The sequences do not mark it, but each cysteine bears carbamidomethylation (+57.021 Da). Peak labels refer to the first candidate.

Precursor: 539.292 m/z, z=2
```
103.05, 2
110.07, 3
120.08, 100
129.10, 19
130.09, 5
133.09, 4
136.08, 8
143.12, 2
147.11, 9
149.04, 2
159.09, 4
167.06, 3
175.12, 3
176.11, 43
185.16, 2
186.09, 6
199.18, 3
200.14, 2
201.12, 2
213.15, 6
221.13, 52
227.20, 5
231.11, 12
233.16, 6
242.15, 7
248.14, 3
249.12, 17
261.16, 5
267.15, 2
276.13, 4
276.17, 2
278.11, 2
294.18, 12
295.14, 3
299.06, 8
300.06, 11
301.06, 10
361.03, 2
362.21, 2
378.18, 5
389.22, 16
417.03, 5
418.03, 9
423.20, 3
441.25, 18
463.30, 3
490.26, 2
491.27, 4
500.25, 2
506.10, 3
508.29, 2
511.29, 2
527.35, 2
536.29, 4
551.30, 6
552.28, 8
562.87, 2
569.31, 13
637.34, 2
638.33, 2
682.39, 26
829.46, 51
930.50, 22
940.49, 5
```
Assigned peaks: 147.11 -> y1 +K, 294.18 -> y2 +F, 441.25 -> y3 +F, 569.31 -> y4 +Q, 682.39 -> y5 +L, 829.46 -> y6 +F, 930.50 -> y7 +T, 249.12 -> b2 +FT, 637.34 -> b5 +FLQ, 129.10 -> y1-H2O, 130.09 -> y1-NH3, 276.17 -> y2-H2O, 551.30 -> y4-H2O, 552.28 -> y4-NH3, 231.11 -> b2-H2O, 378.18 -> b3-H2O, 491.27 -> b4-H2O, 221.13 -> a2, 233.16 -> internal FL-CO, 242.15 -> internal LQ, 248.14 -> internal QF-CO, 261.16 -> internal FL, 267.15 -> internal FF-CO, 276.13 -> internal QF, 295.14 -> internal FF, 362.21 -> internal TFL, 389.22 -> internal FLQ, 423.20 -> internal QFF, 490.26 -> internal TFLQ, 536.29 -> internal FLQF, 120.08 -> immonium F
Candidate peptides:
- FTFLQFFK - near certain, 99%
Monoisotopic mass: 1076.5695 Da | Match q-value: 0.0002 | Taxon: Drosophila melanogaster | Measured neutral mass: 1076.569 Da

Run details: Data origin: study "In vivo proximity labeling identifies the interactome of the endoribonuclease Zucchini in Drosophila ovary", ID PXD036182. Species sampled: Drosophila melanogaster. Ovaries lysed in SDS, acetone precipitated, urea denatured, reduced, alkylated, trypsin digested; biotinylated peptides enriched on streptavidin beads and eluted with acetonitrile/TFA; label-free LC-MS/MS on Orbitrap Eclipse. The sample: material: ovary; genotype: transgenic Zucchini-TurboID; treatment: bait: Zucchini-TurboID; extract: streptavidin-enriched biotinylated peptides. Protein cleavage by trypsin. Fragmentation: HCD; instrument: Orbitrap Eclipse.